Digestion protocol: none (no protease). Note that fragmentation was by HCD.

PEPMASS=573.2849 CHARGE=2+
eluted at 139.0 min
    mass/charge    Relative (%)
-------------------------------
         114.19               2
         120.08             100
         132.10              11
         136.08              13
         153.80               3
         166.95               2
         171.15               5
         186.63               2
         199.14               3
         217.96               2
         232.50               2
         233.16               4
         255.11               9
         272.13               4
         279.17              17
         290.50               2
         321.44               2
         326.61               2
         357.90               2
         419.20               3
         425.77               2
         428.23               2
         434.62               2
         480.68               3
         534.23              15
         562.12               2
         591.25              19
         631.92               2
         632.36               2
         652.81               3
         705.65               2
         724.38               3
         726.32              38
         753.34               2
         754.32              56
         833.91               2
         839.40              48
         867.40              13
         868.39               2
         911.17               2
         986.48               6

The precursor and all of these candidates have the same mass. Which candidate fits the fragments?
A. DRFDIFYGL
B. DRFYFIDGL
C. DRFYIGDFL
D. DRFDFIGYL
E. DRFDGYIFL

Chosen: E (DRFDGYIFL). Match counts for b and y ions: 4 for A, 3 for B, 5 for C, 4 for D and 8 for E.

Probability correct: 99%
Matched peaks:
132.10	y1
279.17	y2
272.13	b2
419.20	b3
534.23	b4
591.25	b5
754.32	b6
867.40	b7
255.11	b2-17
726.32	a6
839.40	a7
120.08	imm(F)
136.08	imm(Y)